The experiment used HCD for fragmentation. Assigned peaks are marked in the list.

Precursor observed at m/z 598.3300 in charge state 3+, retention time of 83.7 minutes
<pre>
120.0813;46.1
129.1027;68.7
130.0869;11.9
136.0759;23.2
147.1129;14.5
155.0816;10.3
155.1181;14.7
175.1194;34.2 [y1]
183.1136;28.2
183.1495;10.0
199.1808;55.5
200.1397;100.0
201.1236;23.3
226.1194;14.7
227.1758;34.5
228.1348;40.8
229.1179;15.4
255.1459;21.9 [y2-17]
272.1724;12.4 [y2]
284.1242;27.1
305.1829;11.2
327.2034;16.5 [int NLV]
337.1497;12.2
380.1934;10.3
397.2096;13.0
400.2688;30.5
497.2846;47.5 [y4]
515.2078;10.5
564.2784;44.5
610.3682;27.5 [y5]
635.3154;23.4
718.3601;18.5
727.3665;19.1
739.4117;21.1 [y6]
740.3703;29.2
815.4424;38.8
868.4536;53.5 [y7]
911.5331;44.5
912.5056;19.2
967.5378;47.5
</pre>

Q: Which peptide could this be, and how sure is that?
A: EDILKNLVEELPQPR
Confidence: 0.99

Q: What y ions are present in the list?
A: y1, y2, y4, y5, y6 and y7.

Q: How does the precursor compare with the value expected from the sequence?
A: The theoretical value, m/z 598.3316, yields a relative error of -2.7 ppm.

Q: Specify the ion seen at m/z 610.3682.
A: You are looking at y5 at m/z 610.3682, which corresponds to the last 5 residues (LPQPR), charge 1+.

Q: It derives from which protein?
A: Large ribosomal subunit protein uL13m (MRPL13, Q9BYD1), residues 135 to 149.